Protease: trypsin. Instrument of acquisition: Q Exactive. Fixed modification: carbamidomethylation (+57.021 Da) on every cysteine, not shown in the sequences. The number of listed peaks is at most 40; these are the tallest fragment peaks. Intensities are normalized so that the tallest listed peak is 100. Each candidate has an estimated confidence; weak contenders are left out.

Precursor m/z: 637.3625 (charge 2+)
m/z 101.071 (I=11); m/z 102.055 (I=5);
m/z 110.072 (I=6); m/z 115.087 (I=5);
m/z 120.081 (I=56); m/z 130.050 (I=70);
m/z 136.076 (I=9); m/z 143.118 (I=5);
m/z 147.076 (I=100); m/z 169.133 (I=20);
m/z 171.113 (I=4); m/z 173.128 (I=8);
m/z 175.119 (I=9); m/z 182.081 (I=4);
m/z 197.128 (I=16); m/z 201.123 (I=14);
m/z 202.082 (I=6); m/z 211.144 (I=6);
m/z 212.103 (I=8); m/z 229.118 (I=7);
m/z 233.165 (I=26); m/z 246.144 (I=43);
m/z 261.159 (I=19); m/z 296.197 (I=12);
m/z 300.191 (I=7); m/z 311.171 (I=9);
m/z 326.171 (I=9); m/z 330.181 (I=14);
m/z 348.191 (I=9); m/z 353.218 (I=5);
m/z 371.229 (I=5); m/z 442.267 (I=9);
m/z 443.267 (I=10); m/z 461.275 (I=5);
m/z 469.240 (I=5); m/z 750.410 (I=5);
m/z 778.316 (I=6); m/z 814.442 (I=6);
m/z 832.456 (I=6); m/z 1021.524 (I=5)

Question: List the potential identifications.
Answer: FLSLVASNPVVQ (confident)

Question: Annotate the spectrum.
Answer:
147.076: y1
130.050: y1-NH3
120.081: F immonium
246.144: y2
233.165: a2
169.133: int PV-CO
261.159: b2
197.128: int PV
201.123: int LS
330.181: b3-H2O
296.197: int PVV
101.071: Q immonium
443.267: b4-H2O
442.267: y4
348.191: b3
311.171: int NPV
173.128: int LS-CO
212.103: int NP
300.191: int SLV
229.118: y2-NH3
202.082: int SN
832.456: b8
814.442: b8-H2O
143.118: int VA-CO
461.275: b4
371.229: int SLVA
171.113: int VA

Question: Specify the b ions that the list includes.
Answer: b2, b3, b4 and b8.

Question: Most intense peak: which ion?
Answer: What appears at m/z 147.076 is y1, namely the last residue (Q), charge 1+.